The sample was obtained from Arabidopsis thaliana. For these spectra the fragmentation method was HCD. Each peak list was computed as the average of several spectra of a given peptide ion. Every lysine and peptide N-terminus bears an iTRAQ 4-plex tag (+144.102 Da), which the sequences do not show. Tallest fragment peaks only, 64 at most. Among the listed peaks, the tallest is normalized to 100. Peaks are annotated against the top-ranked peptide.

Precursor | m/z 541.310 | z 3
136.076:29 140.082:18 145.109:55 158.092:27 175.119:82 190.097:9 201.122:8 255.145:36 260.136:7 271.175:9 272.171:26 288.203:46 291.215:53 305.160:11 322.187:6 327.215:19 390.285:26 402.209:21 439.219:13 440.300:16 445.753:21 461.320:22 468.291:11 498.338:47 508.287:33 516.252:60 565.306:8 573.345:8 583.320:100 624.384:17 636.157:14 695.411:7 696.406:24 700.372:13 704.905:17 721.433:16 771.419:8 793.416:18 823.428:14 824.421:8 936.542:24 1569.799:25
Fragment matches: {"136.076": "Imm-Y", "145.109": "whole tag", "291.215": "y1", "390.285": "y2", "402.209": "b3", "461.320": "y3", "516.252": "b4", "624.384": "y4", "700.372": "b6", "771.419": "b7"}
Leading candidate: AADNIAANLYAVK (prob. 99%)
Modifications: only the fixed ones
Formula: C67[13C]6H120N18[15N]2O21
Monoisotopic mass: 1620.9079 Da
Cleavages seen: 8 of 12
Taxon: Arabidopsis thaliana